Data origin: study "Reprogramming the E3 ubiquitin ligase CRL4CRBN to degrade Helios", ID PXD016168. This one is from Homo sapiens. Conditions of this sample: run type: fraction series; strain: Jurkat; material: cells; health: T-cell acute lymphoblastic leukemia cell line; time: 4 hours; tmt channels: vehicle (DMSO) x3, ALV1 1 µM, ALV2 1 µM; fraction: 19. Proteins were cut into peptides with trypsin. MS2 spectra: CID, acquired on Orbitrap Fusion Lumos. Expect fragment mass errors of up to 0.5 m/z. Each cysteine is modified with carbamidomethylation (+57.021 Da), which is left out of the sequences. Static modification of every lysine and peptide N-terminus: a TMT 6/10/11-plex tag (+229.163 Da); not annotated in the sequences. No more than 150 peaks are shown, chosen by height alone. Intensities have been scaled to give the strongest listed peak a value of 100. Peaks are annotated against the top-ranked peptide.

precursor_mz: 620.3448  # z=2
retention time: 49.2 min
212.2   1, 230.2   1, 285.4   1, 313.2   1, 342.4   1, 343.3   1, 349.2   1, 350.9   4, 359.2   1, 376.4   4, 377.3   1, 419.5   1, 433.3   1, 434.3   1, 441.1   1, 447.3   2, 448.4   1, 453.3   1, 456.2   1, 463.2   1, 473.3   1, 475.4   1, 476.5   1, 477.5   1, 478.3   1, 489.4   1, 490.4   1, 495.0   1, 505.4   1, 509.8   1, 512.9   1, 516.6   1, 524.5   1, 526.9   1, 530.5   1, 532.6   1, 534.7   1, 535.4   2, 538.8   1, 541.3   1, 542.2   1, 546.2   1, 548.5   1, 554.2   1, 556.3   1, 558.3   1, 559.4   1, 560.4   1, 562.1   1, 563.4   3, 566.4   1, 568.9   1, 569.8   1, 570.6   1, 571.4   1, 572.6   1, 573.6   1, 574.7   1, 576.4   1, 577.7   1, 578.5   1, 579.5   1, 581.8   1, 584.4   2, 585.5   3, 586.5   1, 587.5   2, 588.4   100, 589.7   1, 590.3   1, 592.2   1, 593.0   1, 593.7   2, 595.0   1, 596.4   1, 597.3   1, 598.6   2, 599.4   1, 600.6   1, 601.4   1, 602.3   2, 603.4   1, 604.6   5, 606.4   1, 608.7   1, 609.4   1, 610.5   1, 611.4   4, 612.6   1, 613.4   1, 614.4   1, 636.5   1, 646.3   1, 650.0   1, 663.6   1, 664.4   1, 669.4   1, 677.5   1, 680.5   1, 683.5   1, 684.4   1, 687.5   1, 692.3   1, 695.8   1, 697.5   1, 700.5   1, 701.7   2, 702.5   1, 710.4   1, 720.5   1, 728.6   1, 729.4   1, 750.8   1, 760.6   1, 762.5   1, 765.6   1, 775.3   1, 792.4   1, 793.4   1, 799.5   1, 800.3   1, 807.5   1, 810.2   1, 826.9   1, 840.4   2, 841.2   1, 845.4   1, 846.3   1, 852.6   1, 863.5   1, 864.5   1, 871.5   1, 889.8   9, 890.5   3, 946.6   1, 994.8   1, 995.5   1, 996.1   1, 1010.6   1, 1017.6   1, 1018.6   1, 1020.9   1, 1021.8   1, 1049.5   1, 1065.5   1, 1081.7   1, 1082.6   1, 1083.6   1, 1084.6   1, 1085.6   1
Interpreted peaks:
- 376.4: y1+
- 377.3: y1+ isotope
- 563.4: b3+
- 611.4: precursor-H2O++
Assignment: FADM(ox)PGK
Reliability: 90%
Modifications: oxidation on M4
Calculated monoisotopic mass: 1238.6735 Da
Precursor mass error: +1.3 ppm
Intensity explained: 5%
Bonds covered: 2 of 6
Observed mass: 1238.675 Da
Stretches of unproven order: F1-D3, M4-G6